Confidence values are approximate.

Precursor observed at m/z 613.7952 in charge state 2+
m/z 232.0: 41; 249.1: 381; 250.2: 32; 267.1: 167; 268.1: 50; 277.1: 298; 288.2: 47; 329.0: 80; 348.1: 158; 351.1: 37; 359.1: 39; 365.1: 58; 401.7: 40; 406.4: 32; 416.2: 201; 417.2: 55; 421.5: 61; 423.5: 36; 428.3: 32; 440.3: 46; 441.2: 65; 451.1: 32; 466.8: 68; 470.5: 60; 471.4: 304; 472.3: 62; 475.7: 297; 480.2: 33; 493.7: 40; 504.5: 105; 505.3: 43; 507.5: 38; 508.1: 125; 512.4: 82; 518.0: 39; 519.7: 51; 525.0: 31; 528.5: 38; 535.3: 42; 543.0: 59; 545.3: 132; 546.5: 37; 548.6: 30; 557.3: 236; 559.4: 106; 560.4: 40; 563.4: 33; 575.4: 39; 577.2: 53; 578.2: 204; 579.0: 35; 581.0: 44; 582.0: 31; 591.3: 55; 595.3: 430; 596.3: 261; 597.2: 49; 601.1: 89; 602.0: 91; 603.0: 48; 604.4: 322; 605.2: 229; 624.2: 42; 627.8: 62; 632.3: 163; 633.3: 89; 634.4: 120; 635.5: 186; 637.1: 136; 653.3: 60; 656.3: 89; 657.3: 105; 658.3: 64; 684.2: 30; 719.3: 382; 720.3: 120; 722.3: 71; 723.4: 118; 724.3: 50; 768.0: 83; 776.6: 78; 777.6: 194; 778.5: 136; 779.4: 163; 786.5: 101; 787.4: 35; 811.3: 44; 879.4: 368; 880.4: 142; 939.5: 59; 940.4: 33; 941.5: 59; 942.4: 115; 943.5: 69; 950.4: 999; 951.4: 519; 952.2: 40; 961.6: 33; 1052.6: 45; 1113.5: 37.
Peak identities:
- y2, 288.2
- y3, 359.1
- y4, 416.2
- y5, 545.3
- y6, 632.3
- y7, 719.3
- y8, 879.4
- y9, 950.4
- y9++, 475.7
- y10, 1113.5
- y10++, 557.3
- b2, 277.1
- b3, 348.1
- b4, 508.1
- b5, 595.3
- b7, 811.3
- b9, 939.5
- b5-H2O, 577.2
- a2, 249.1
- a4, 480.2
- prec-H2O++, 604.4
- y4 M+1, 417.2
- y6 M+1, 633.3
- y7 M+1, 720.3
- y8 M+1, 880.4
- b9 M+1, 940.4
- y9 M+1, 951.4
Leading candidate: LYAC(cam)SSEGALR
Chance of being right: 0.99
Mods: carbamidomethylation on C4; Theoretical neutral mass: 1225.5761 Da; Cleavages seen: 9 of 10; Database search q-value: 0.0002; Organism: Chlamydomonas reinhardtii; Order not shown by the fragments: L10-R11

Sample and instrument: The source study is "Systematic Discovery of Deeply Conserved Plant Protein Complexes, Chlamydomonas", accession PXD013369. Derived from Chlamydomonas reinhardtii. Sample details: run type: fraction series; strain: UTEX 2337 (cell wall-less); material: whole cells; extract: nuclear extract (CelLytic PN kit); method: size exclusion fractionation (BioSep-SEC-s4000), Orbitrap Fusion; fraction: 14. The protease used was trypsin. The fragment scans are low resolution (about ±0.5 m/z).